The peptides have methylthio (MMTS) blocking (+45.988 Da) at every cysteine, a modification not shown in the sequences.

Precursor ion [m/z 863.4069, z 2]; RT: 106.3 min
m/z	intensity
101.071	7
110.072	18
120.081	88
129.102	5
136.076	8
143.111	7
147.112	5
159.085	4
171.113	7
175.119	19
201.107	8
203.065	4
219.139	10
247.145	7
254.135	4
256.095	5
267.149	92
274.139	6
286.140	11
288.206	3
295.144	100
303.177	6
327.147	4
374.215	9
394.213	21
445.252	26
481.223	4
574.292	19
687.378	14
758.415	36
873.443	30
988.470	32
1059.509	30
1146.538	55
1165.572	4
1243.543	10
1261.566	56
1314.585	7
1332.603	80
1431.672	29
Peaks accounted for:
- y1 +R, 175.119
- y2 +Q, 303.177
- y3 +A, 374.215
- y4 +A, 445.252
- y5 +E, 574.292
- y6 +L, 687.378
- y7 +A, 758.415
- y8 +D, 873.443
- y9 +D, 988.470
- y10 +A, 1059.509
- y11 +S, 1146.538
- y12 +D, 1261.566
- y13 +A, 1332.603
- y14 +V, 1431.672
- b2 +FF, 295.144
- b3 +V, 394.213
- y13-H2O, 1314.585
- a2, 267.149
- int(VA), 171.113
- int(DS), 203.065
- int(FV), 247.145
- int(VAD), 286.140
- imm. Q, 101.071
- imm. F, 120.081
Rank 1: FFVADSADDALEAAQR
Estimated confidence: confident
Formula: C75H112N20O27; Theoretical neutral mass: 1724.8006 Da; Precursor mass error: -0.8 ppm; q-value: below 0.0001; Taxon: Gallus gallus; Precursor neutral mass: 1724.799 Da; Residues the ladder does not order: none

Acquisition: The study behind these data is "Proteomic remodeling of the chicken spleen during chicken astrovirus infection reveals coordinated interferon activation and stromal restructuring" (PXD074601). Organism: Gallus gallus. Spleen homogenized in SDS buffer, FASP digestion with trypsin/LysC after TCEP reduction and MMTS alkylation; nanoAcquity UPLC RP-18 160 min gradient, Q Exactive, data-dependent top-12 MS/MS, label-free quantification. Protease used: trypsin. Spectra were acquired on Q Exactive.